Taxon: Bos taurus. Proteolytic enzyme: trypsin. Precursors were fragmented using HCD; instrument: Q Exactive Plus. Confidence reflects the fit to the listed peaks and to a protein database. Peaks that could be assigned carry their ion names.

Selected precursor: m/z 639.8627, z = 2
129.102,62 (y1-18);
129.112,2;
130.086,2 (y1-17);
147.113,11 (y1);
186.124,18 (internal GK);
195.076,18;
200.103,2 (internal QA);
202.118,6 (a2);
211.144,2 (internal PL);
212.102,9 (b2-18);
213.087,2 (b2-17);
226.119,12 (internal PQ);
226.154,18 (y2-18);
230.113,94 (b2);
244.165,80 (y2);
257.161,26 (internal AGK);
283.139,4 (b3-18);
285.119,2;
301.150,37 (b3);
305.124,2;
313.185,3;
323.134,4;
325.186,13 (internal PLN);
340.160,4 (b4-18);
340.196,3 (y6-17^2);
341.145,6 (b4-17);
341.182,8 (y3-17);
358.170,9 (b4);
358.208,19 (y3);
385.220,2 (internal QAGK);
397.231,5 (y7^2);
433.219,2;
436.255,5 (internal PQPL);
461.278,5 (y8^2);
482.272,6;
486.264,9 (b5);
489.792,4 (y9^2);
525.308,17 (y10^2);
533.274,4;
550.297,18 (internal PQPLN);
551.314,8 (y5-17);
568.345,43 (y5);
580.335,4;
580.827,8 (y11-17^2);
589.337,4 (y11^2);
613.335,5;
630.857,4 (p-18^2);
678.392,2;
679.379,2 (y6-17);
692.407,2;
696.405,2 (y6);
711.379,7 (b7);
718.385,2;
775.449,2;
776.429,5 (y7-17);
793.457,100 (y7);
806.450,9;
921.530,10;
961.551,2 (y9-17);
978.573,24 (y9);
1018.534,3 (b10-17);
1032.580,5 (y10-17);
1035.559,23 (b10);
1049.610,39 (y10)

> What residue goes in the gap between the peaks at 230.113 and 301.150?
Difference 71.037, in line with alanine (A) (residue mass 71.037).

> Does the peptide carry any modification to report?
Modifications to report: none.

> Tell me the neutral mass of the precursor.
Neutral mass = 2 × (m/z − 1.00728) = 1277.711 Da.

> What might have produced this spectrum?
TQAGKPQPLNPK, 99%

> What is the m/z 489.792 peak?
m/z 489.792 is y9^2: the last 9 residues (GKPQPLNPK), charge 2+.

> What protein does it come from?
Beta-crystallin B2 (CRYBB2, P02522), residues 7 to 18.